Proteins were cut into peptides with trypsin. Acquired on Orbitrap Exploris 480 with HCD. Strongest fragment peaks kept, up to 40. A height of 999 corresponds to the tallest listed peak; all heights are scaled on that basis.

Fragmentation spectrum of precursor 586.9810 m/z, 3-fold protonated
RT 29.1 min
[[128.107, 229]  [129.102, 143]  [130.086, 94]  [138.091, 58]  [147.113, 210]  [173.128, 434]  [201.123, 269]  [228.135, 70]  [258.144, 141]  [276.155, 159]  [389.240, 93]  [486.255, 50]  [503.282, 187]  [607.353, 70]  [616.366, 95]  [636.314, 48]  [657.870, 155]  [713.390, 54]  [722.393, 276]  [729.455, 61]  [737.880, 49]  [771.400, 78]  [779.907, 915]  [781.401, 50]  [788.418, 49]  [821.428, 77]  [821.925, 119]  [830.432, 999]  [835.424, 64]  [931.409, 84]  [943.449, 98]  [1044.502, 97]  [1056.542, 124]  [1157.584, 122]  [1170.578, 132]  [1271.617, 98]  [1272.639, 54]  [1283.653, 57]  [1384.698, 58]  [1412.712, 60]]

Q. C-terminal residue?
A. Lysine, K.

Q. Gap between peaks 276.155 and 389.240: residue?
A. The residue matching the gap of 113.085 is leucine or isoleucine (L/I), residue mass 113.084.

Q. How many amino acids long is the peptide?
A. Residues: 15.

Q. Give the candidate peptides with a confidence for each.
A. VTDETVRNDLINLEK
Confidence in the match: firm

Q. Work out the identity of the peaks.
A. y1-H2O = 129.102, y1-NH3 = 130.086, y1 = 147.113, a2 = 173.128, b2 = 201.123, internal IN = 228.135, y2-H2O = 258.144, y2 = 276.155, y3 = 389.240, y4-NH3 = 486.255, y4 = 503.282, y10++ = 607.353, y5 = 616.366, y11++ = 657.870, y12-H2O++ = 713.390, y12++ = 722.393, y6 = 729.455, y13-NH3++ = 771.400, y13++ = 779.907, y14-H2O++ = 821.428, y14-NH3++ = 821.925, y14++ = 830.432

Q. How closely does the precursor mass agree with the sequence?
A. Using the theoretical m/z of 586.9793, one obtains an error of +3.0 ppm.